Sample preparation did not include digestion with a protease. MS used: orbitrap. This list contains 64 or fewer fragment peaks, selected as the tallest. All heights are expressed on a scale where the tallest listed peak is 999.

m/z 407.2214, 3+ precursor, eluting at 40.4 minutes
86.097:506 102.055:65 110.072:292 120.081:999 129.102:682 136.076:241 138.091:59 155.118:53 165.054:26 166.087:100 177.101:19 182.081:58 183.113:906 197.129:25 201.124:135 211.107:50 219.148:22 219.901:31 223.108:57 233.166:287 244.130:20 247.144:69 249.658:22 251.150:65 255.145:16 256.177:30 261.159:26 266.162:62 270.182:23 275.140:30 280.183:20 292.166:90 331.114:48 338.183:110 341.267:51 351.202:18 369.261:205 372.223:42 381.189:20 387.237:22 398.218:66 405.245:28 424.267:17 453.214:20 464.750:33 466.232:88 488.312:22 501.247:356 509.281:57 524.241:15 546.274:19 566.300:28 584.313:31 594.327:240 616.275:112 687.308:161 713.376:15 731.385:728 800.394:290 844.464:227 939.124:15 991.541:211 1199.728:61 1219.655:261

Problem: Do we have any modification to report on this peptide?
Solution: The answer is no.

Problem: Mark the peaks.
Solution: 182.081 y1 +Y, 338.183 y2 +R, 501.247 y3 +Y, 616.275 y4 +D, 687.308 y5 +A, 800.394 y6 +L, 464.750 y7²⁺ +K, 546.274 y8²⁺ +Y, 292.166 b2 +KY, 275.140 b2-NH3, 351.202 b6-H2O²⁺, 1219.655 parent, 86.097 imm. L/I, 136.076 imm. Y

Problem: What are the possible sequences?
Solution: KYKLADYRY (prob. 99%)